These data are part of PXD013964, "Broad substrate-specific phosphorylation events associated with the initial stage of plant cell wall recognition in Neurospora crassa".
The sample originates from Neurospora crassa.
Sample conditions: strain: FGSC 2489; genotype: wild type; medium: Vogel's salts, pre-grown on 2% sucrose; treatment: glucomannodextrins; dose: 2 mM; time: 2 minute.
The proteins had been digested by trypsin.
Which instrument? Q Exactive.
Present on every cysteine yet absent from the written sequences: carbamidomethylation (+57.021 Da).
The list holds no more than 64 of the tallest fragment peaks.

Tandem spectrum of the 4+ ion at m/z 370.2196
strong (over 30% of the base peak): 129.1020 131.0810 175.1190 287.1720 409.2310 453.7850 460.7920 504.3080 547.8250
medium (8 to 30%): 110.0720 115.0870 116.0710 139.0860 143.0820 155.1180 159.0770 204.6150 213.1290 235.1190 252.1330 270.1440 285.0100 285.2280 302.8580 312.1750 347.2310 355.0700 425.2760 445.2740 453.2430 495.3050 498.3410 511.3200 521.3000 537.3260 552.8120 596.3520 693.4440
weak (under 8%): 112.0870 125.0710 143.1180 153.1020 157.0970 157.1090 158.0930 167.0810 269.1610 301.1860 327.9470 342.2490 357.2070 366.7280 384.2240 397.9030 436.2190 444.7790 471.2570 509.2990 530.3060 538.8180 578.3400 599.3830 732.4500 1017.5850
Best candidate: KSAPSTGGVK(+28.03)KPHR
Confidence in the match: 0.80
Close rivals: KSAPSTGGVKK(+28.03)PHR (0.05)
Positional isomers that this scan does not fully resolve.
From protein: Histone H3 (hh3, P07041)
Residues: 28-41
Protein's organism: Neurospora crassa
Explained peaks under the best match: 110.0720 is H immonium, 112.0870 is R-NH3 immonium, 129.1020 is int(GV-CO), 131.0810 is int(SA-CO), 157.0970 is int(GV), 157.1090 is y1-H2O, 158.0930 is y1-NH3, 159.0770 is int(SA), 175.1190 is y1, 235.1190 is int(PH), 269.1610 is b3-H2O, 270.1440 is b3-NH3, 285.2280 is int(K(+28.03)K), 287.1720 is b3, 302.8580 is y8^3, 312.1750 is y2, 347.2310 is y5^2, 384.2240 is b4, 397.9030 is y11^3, 409.2310 is y3, 425.2760 is y7^2, 445.2740 is y8-NH3^2, 453.2430 is b5-H2O, 453.7850 is y8^2, 471.2570 is b5, 495.3050 is y9-H2O^2, 504.3080 is y9^2, 537.3260 is y4, 538.8180 is y10-H2O^2, 547.8250 is y10^2, 596.3520 is y11^2